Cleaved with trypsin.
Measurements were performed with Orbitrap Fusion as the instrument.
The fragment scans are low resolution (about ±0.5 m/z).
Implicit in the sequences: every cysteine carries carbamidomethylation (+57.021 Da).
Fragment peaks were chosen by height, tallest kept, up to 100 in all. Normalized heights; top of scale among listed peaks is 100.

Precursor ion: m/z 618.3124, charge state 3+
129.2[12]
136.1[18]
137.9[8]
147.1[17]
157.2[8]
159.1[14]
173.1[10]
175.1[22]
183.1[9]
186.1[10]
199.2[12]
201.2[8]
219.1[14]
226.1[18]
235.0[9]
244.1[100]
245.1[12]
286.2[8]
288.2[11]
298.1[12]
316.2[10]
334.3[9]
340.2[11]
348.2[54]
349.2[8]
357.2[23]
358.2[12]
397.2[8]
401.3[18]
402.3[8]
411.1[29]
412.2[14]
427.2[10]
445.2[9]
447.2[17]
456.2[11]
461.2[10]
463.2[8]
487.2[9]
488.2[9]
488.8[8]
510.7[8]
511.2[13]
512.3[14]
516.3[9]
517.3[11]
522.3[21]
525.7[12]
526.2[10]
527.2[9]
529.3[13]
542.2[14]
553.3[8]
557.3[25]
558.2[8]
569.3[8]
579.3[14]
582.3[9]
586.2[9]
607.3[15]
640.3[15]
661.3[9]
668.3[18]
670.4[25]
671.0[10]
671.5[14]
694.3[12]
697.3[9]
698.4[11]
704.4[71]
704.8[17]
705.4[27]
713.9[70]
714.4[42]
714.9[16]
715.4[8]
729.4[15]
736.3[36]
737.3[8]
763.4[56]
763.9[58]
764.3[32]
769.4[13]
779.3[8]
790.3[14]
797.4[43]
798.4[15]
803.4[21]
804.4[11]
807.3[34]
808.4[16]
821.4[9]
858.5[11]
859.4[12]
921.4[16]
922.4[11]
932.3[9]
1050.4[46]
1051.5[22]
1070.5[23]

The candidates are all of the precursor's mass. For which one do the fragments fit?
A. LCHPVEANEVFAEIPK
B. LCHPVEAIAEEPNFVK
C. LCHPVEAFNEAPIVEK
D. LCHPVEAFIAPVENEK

Answer: A (LCHPVEANEVFAEIPK). Matched b and y ions per candidate: 17 for A, 8 for B, 8 for C and 10 for D.

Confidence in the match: 99%
Fragment assignments: 147.1 y1 | 226.1 y2-H2O | 244.1 y2 | 340.2 y3-NH3 | 357.2 y3 | 411.1 b3 | 461.2 b8^2 | 525.7 b9^2 | 557.3 y5 | 558.2 y5 iso1 | 579.3 a5 | 607.3 b5 | 704.4 y6 | 736.3 b6 | 737.3 b6 iso1 | 803.4 y7 | 804.4 y7 iso1 | 807.3 b7 | 808.4 b7 iso1 | 921.4 b8 | 922.4 b8 iso1 | 1050.4 b9 | 1051.5 b9 iso1